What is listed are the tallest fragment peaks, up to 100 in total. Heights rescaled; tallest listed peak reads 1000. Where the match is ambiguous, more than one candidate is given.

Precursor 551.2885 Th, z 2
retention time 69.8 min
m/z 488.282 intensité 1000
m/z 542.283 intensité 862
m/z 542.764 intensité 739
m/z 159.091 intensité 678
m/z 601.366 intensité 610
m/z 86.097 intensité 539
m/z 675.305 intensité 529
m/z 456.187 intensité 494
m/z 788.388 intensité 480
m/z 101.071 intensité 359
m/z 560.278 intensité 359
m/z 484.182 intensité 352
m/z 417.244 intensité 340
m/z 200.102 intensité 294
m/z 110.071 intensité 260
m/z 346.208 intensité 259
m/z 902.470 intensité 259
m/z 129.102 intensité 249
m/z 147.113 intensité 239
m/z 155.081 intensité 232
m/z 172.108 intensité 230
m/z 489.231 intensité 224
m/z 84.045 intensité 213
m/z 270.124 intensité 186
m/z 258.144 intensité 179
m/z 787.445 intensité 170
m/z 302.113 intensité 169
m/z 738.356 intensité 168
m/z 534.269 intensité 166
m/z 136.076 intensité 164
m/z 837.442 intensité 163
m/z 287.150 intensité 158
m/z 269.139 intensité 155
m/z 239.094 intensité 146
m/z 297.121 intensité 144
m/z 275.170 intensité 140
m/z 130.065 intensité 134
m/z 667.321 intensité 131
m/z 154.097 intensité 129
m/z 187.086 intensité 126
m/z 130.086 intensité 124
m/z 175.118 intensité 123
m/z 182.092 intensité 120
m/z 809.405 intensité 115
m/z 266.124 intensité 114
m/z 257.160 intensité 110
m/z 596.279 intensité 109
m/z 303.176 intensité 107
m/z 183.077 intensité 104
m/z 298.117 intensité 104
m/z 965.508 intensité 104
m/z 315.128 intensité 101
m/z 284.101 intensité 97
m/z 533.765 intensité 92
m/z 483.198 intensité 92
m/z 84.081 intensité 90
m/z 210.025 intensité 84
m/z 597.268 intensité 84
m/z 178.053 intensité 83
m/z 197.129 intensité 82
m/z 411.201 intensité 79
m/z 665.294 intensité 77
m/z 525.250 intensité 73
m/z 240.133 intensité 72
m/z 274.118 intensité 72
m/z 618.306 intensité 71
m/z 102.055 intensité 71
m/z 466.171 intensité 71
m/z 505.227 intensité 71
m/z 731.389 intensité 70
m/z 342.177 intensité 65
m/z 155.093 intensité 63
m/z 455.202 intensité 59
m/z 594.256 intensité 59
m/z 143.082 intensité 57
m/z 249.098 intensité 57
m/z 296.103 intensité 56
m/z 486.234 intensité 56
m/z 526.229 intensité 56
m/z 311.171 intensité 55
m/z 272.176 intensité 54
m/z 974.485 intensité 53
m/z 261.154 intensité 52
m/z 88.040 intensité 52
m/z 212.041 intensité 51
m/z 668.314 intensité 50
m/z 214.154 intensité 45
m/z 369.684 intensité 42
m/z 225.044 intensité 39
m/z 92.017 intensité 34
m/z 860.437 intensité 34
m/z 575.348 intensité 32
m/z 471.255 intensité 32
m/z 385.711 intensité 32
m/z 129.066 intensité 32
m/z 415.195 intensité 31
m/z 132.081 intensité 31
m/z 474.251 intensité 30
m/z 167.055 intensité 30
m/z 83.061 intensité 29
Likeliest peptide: QADWIAAAQK
Confidence: 99%
Competing matches: none in contention
Formula: C49H76N14O15 | Monoisotopic mass: 1100.5615 Da | Mass error: +0.9 ppm | Explained intensity: 54% | Bonds covered: 8 of 9 | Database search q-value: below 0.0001 | Organism: Pseudomonas aeruginosa | Measured neutral mass: 1100.562 Da | Residues whose order the peaks leave open: Q1-A2
Explained peaks: {"147.113": "y1", "275.170": "y2", "346.208": "y3", "417.244": "y4", "488.282": "y5", "601.366": "y6", "787.445": "y7", "902.470": "y8", "200.102": "b2", "315.128": "b3", "129.102": "y1-H2O", "130.086": "y1-NH3", "257.160": "y2-H2O", "258.144": "y2-NH3", "471.255": "y5-NH3", "385.711": "y7-NH3^2+", "182.092": "b2-H2O", "183.077": "b2-NH3", "297.121": "b3-H2O", "483.198": "b4-H2O", "484.182": "b4-NH3", "596.279": "b5-H2O", "597.268": "b5-NH3", "667.321": "b6-H2O", "738.356": "b7-H2O", "101.071": "a1", "172.108": "a2", "542.283": "parent-H2O^2+", "143.082": "int(AA)", "274.118": "int(DW-CO)", "302.113": "int(DW)", "342.177": "int(AAAQ)", "415.195": "int(DWI)", "486.234": "int(ADWI)", "84.045": "Q-NH3 immonium", "84.081": "K-NH3 immonium", "86.097": "L/I immonium", "88.040": "D immonium", "159.091": "W immonium"}
Probably co-isolated: QWLDAGEGAR/2 at m/z 551.77, with y1 175.118, y3 303.176, y6 560.278, y7 675.305, y8 788.388

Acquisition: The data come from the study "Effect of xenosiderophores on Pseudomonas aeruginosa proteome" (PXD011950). Sampled organism(s): Pseudomonas aeruginosa PAO1. Peptides were generated by digestion with trypsin. Acquisition instrument: Q Exactive.